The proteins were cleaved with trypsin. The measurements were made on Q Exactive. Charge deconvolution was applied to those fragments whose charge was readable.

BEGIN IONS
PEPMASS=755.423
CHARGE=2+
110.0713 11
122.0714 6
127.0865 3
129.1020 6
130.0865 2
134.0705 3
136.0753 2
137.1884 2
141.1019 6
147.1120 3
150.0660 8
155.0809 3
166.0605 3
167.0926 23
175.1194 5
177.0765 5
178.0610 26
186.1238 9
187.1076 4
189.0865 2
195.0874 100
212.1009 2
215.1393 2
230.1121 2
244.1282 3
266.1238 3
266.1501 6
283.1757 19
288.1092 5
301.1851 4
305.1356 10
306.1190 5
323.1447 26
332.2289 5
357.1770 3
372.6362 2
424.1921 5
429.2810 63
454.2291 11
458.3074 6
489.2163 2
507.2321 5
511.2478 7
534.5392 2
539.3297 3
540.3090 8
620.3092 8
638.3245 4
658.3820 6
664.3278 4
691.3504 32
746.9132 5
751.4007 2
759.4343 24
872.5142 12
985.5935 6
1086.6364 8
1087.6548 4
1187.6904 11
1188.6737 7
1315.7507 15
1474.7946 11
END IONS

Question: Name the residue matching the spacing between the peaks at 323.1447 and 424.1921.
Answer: Taking the difference yields 101.0474, in agreement with threonine (T), residue mass 101.0477.

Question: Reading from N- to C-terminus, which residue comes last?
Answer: Lysine, i.e. K.

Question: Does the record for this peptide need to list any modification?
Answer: Yes, the peptide has carbamidomethylation on K12.

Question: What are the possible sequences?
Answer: GHQTTLITTQPK[Carbamidomethyl]K - probable, 90%

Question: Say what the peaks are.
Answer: imm. H at 110.07 | y1-H2O at 129.10 | y1-NH3 at 130.09 | y1 at 147.11 | a2 at 167.09 | b2-H2O at 177.08 | b2 at 195.09 | internal QT-H2O at 212.10 | internal TL at 215.14 | internal QT at 230.11 | internal HQ at 266.12 | internal PK[Carbamidomethyl] at 283.18 | b3-H2O at 305.14 | b3-NH3 at 306.12 | b3 at 323.14 | y2 at 332.23 | b4 at 424.19 | y3 at 429.28 | b5-H2O at 507.23 | y4-H2O at 539.33 | y4-NH3 at 540.31 | b6-H2O at 620.31 | b6 at 638.32 | y5 at 658.38 | parent-NH3(2+) at 746.91 | b7 at 751.40 | y6 at 759.43 | y7 at 872.51 | y8 at 985.59 | y9 at 1086.64 | y10 at 1187.69 | y11 at 1315.75

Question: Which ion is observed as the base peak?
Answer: The ion b2 gives the peak at m/z 195.0874; it corresponds to the first 2 residues (GH), charge 1+.